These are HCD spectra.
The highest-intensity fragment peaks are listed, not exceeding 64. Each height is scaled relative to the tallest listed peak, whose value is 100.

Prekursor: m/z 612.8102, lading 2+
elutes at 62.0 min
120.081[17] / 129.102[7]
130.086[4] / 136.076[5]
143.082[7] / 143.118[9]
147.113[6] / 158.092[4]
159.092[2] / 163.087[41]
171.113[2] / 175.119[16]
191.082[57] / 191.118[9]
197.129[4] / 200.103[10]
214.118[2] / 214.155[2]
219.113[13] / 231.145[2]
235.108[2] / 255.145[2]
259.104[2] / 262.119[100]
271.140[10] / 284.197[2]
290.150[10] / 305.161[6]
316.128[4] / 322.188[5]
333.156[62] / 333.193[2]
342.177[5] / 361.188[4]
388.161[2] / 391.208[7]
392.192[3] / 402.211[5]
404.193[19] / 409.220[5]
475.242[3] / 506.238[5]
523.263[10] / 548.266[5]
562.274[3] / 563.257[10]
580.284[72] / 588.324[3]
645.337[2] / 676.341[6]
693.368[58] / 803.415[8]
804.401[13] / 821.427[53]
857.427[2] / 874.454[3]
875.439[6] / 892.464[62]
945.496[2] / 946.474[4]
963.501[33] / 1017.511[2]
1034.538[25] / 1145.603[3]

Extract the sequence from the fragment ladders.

A neutral mass of 1223.606 Da follows from the precursor at m/z 612.8102 with charge 2+.

y series | from C-terminus | start H2O + H+ (19.018):
y1 175.119: +156.101 = R
y2 322.188: +147.069 = F
y3 409.220: +87.032 = S
y4 523.263: +114.043 = N
y5 580.284: +57.021 = G
y6 693.368: +113.084 = L/I
y7 821.427: +128.059 = Q
y8 892.464: +71.037 = A
y9 963.501: +71.037 = A
y10 1034.538: +71.037 = A
The gap from the last y ion to the whole peptide (MH+) is 190.08, which corresponds to F with the terminal +43.01

b ladder from the N-terminus, baseline proton = 1.007:
b1 191.082: +190.075 = F with the terminal +43.01
b2 262.119: +71.037 = A
b3 333.156: +71.037 = A
b4 404.193: +71.037 = A
b6 645.337: +241.144 = maybe L/I + Q; order not shown

Matched peptide: (+43.01)-FAAAQIGNSFR. Calculated mass: 1223.605 Da. Note that the steps do not separate L from I.

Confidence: 0.99
Identified fragments: b2 262.119, y5 580.284, b3 333.156, y8 892.464, y6 693.368, b1 191.082, y7 821.427, a1 163.087, y9 963.501, y10 1034.538, b4 404.193, imm F 120.081, y1 175.119, y7-NH3 804.401, internal-AQ 200.103, internal-AAQ 271.140, y5-NH3 563.257, y4 523.263, internal-IG-CO 143.118, y7-H2O 803.415, internal-AA 143.082, y3-H2O 391.208, a3 305.161, y8-NH3 875.439, y6-NH3 676.341, internal-AAAQ 342.177, y7-H2O^2 402.211, y2 322.188, y3 409.220, y4-NH3 506.238, y1-NH3 158.092, y9-NH3 946.474, y8-H2O 874.454, y3-NH3 392.192, y5-H2O 562.274, internal-SF 235.108, b6 645.337, y9-H2O 945.496, y10-NH3 1017.511, internal-GNS 259.104, internal-IG 171.113, internal-AAA 214.118